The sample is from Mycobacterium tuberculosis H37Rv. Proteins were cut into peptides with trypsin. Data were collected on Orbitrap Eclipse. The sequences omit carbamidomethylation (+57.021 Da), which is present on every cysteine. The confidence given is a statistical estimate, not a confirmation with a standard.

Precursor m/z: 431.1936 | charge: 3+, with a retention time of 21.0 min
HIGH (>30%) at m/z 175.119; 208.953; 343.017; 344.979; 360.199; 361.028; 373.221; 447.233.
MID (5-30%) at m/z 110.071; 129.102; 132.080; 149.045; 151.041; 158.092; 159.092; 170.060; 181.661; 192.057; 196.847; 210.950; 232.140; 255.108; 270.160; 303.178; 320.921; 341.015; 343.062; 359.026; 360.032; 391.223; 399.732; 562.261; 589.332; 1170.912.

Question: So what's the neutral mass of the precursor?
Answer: Computed: 1290.559 Da. Method: (m/z − 1.00728) × 3.

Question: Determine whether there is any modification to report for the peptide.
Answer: No modifications to list.

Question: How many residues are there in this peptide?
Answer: 12 residues in total.

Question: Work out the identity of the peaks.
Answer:
175.119,y1
232.140,y2
303.178,y3
360.199,y4
447.233,y5
562.261,y6
158.092,b2^2
159.092,imm W

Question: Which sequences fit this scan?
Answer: {"WKDGDQDSGAGR": 0.99}

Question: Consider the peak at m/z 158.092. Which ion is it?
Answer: The annotation at m/z 158.092 is b2^2, which stands for the first 2 residues (WK), charge 2+.

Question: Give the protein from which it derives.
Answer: DAPG hydrolase PhiG domain-containing protein (Rv1775, O33178), residues 119 to 130.

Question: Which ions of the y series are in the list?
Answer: y1, y2, y3, y4, y5 and y6.

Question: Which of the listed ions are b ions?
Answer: b2.